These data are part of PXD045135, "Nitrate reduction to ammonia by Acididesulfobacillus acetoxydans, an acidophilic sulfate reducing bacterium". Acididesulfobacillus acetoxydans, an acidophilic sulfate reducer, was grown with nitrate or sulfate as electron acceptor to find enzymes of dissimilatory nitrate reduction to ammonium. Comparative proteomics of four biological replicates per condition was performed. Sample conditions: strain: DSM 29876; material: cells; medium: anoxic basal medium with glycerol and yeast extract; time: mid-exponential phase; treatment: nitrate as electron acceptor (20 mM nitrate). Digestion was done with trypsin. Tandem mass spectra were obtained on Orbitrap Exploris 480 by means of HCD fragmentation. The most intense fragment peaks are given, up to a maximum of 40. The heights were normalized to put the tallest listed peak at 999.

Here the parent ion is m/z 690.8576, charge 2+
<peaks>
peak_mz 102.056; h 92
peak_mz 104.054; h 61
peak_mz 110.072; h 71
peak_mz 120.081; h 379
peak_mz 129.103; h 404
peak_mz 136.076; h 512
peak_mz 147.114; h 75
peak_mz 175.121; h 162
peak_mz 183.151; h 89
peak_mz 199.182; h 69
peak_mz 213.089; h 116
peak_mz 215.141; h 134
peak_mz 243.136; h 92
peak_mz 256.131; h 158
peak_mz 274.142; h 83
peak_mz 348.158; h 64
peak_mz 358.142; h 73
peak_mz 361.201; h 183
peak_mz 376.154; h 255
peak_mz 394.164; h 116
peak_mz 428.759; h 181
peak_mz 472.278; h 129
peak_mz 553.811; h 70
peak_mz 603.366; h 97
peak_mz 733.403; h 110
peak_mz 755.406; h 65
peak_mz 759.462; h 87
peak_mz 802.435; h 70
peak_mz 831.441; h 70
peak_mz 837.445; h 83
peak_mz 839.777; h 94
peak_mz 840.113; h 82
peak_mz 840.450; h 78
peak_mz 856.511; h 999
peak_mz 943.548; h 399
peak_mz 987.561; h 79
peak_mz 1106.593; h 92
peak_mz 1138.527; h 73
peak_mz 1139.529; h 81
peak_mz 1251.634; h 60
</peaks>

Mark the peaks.
a1 102.056, imm(M) 104.054, imm(Y) 136.076, y1 175.121, b2-H2O 213.089, b3-H2O 376.154, b3 394.164, y8++ 428.759, y5 603.366, y7 759.462, y8 856.511, y9 987.561

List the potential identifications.
ETYMPGVMLAIR (confident)

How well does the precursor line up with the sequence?
theoretical_mz=690.8543; error=+4.7 ppm.

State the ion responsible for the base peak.
That's y8 at m/z 856.511, in other words the last 8 residues (PGVMLAIR), charge 1+.

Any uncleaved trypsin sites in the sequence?
Zero missed sites.